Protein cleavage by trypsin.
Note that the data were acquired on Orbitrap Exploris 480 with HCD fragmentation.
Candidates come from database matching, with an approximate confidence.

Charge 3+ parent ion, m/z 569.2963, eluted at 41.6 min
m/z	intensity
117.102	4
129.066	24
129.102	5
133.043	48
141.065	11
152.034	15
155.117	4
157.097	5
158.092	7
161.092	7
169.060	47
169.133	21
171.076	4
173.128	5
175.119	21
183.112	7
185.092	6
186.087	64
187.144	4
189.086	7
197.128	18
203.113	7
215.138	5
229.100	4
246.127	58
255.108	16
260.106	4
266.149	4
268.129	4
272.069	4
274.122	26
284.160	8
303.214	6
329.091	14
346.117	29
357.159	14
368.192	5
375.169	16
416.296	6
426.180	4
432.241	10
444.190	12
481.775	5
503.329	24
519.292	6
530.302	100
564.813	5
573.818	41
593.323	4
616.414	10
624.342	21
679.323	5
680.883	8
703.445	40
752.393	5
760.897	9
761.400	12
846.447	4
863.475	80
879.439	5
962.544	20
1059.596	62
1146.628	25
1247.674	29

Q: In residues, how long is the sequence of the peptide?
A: Number of residues: 15.

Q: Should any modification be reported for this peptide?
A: Yes. Reportable: carbamidomethylation on C3 and carbamidomethylation on C9.

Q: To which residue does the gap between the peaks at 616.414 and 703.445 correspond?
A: Here the gap is 87.031, a match for serine (S) with its residue mass of 87.032.

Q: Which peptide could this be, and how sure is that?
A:
* GQC[+57.0215]LTSPVC[+57.0215]SLSIKR	0.99

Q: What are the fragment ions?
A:
133.043  immonium C(cam)
157.097  int(SP-CO)
158.092  a2
161.092  int(TS-CO)
169.060  b2-NH3
169.133  int(PV-CO)
171.076  int(TS-H2O)
175.119  y1
185.092  int(SP)
186.087  b2
187.144  int(LT-CO)
189.086  int(TS)
197.128  int(PV)
215.138  int(LT)
246.127  int(C[+57.0215]L-CO)
260.106  int(VC[+57.0215])
266.149  int(SPV-H2O)
274.122  int(C[+57.0215]L)
284.160  int(SPV)
303.214  y2
329.091  b3-NH3
346.117  b3
357.159  int(PVC[+57.0215])
375.169  int(C[+57.0215]LT)
416.296  y3
432.241  y7(2+)
444.190  int(SPVC[+57.0215])
481.775  y8(2+)
503.329  y4
530.302  y9(2+)
564.813  y10-H2O(2+)
573.818  y10(2+)
616.414  y5
624.342  y11(2+)
680.883  y12(2+)
703.445  y6
760.897  y13(2+)
761.400  y13(2+) isotope
846.447  y7-NH3
863.475  y7
962.544  y8
1059.596  y9
1146.628  y10
1247.674  y11

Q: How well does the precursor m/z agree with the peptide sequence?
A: The calculated m/z is 569.2956, so the error is +1.1 ppm.

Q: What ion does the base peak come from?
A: That peak, m/z 530.302, is y9(2+): the last 9 residues (PVCSLSIKR), charge 2+.

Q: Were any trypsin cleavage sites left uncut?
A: missed=1; after K14.

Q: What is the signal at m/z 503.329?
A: Identity of m/z 503.329: y4 - the last 4 residues (SIKR), charge 1+.